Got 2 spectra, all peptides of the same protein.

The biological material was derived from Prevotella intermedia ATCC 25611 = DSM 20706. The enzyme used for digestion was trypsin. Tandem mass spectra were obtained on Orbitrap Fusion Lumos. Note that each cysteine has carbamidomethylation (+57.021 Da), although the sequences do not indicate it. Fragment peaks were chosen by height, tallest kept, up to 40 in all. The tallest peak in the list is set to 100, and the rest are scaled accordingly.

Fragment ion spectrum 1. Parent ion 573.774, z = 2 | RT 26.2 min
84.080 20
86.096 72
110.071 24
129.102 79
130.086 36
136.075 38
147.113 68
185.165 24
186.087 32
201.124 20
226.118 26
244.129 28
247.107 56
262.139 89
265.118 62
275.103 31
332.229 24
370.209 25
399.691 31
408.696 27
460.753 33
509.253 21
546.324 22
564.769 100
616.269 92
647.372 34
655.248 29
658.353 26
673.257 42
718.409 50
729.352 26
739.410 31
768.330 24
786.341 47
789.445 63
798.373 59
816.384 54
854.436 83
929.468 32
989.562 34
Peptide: [Acetyl]-SYDHQLVDK
How sure: 90%
Assignments: {"y1": 147.113, "y2": 262.139, "y6": 739.410, "y6^2": 370.209, "y7": 854.436, "y8^2": 509.253, "b5": 673.257, "b6": 786.341, "y1-H2O": 129.102, "y1-NH3": 130.086, "y2-H2O": 244.129, "b2-H2O": 275.103, "b5-H2O": 655.248, "b6-H2O": 768.330, "a2": 265.118, "parent-H2O^2": 564.769, "K-NH3 immonium": 84.080, "L/I immonium": 86.096, "H immonium": 110.071, "Y immonium": 136.075}

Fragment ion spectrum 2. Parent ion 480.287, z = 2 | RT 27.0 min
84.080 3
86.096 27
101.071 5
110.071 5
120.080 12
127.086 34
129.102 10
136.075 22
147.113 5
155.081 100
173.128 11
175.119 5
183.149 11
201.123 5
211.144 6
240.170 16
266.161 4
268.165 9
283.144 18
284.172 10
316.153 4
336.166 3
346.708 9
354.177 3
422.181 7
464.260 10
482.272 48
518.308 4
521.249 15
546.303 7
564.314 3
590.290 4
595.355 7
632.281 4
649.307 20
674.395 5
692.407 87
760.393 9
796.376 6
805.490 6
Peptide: GPIPLPTHK
How sure: 99%
Assignments: {"y1": 147.113, "y2": 284.172, "y4": 482.272, "y5": 595.355, "y6": 692.407, "y6^2": 346.708, "y7": 805.490, "b2": 155.081, "b3": 268.165, "y1-H2O": 129.102, "y2-H2O": 266.161, "y4-H2O": 464.260, "y6-H2O": 674.395, "a2": 127.086, "a3": 240.170, "int. PI-CO": 183.149, "int. PI": 211.144, "int. PTH": 336.166, "int. PLPTH": 546.303, "K-NH3 immonium": 84.080, "L/I immonium": 86.096, "H immonium": 110.071}

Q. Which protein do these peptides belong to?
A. Small ribosomal subunit protein uS10 (rpsJ, A0A0H5B636).

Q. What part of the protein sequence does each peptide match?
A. SYDHQLVDK (11-19), GPIPLPTHK (37-45).

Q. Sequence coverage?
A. 18 of 101 residues; coverage 18%.